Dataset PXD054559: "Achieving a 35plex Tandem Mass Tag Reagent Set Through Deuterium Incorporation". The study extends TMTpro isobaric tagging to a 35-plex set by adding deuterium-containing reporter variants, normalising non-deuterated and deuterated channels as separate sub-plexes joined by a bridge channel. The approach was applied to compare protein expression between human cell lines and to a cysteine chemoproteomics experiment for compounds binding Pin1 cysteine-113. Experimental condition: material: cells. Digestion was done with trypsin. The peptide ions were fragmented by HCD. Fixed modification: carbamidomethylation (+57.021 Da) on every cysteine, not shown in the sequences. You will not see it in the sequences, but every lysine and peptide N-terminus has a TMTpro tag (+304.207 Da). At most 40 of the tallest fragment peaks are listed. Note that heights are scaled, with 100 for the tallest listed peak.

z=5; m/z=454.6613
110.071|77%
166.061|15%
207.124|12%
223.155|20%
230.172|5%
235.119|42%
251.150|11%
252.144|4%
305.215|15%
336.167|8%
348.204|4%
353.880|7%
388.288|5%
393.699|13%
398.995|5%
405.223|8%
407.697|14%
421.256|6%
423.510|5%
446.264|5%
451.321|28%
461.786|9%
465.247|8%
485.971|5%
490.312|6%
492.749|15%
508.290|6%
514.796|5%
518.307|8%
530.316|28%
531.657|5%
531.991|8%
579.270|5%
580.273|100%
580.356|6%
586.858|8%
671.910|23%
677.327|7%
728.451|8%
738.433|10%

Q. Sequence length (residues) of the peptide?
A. 14 residues.

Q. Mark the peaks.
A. 110.07 (immonium H) | 207.12 (int(PH-CO)) | 223.16 (int(HI-CO)) | 235.12 (int(PH)) | 251.15 (int(HI)) | 305.22 (tag ion) | 348.20 (int(PHI)) | 353.88 (y6^3) | 405.22 (int(PHIG)) | 407.70 (b4^2) | 421.26 (int(HIGL)) | 451.32 (y1) | 461.79 (y5^2) | 465.25 (b1) | 485.97 (y10^3) | 492.75 (b6^2) | 518.31 (int(PHIGL)) | 530.32 (y6^2) | 531.66 (y11^3) | 531.99 (y11^3 13C) | 580.27 (b2) | 586.86 (y7^2) | 671.91 (y9^2) | 677.33 (b3) | 728.45 (y10^2) | 738.43 (y4)

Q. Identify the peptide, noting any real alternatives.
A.
1) CDPHIGLLHR[Dimethyl]GTEK: 0.90

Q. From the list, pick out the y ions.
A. y1, y4, y5, y6, y7, y9, y10 and y11.

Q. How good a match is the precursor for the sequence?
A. Calculated m/z: 454.6604; error: +1.9 ppm.

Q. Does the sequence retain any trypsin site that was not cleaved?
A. The peptide contains none.